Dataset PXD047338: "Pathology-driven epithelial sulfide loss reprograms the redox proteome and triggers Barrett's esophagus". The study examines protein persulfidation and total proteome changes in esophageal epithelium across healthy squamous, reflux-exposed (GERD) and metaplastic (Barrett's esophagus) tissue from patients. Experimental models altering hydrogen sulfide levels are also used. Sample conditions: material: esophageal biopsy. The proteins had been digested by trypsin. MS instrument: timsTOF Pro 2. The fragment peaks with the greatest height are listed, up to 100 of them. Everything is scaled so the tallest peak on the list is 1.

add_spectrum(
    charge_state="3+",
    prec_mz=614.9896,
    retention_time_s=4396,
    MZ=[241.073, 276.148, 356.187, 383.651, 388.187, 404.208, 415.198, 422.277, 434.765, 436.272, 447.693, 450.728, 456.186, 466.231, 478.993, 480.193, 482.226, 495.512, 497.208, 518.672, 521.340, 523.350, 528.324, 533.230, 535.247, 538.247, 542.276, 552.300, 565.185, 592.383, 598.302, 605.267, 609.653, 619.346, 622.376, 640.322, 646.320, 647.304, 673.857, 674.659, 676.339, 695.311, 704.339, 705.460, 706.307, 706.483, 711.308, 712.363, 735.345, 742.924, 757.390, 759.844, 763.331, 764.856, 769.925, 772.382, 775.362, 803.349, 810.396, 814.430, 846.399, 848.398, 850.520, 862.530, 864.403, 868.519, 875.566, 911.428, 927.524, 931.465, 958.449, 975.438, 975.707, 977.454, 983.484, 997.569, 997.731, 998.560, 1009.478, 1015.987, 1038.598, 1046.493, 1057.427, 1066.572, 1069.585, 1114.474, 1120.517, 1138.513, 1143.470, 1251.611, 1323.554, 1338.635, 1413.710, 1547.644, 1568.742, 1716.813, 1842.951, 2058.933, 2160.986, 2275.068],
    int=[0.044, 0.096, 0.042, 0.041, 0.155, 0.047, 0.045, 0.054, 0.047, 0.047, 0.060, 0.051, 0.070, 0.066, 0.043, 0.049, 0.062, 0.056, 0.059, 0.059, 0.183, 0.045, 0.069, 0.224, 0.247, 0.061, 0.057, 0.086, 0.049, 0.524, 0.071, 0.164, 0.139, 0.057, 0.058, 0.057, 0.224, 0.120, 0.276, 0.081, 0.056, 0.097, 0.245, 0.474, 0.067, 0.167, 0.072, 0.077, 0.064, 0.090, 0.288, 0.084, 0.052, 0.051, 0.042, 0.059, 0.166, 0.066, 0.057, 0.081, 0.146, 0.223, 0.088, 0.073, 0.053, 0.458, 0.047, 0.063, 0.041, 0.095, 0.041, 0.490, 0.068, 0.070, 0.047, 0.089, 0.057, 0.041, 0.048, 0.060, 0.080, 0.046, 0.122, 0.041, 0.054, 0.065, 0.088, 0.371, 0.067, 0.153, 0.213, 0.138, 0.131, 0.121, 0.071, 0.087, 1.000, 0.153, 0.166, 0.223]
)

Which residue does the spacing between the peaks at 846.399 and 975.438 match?
The peaks are 129.039 apart, matching glutamate (E) with residue mass 129.043.

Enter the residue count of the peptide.
Number of residues: 15.

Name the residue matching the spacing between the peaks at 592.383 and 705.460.
The step is 113.077; leucine or isoleucine (L/I) has residue mass 113.084 and matches it.

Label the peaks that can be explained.
- precursor, 1842.951
- y5, 592.383
- b8, 975.438
- y6, 705.460
- y7, 868.519
- b9, 1138.513
- b4, 533.230
- b5, 646.320
- y4, 521.340
- b6, 775.362
- b6^2, 388.187
- b10, 1251.611
- b7, 846.399
- y8, 997.569
- b9-H2O, 1120.517
- b13, 1568.742
- y3, 422.277
- y7^2, 434.765
- b7-NH3^2, 415.198

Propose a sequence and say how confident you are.
M[Oxidation]KQELEAEYLAVFKK (prob. 99%)

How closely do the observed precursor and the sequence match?
A theoretical m/z of 614.9939 puts the error at -6.9 ppm.

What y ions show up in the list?
y3, y4, y5, y6, y7 and y8.

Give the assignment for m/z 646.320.
The m/z 646.320 peak is b5, meaning the first 5 residues (MKQEL), charge 1+.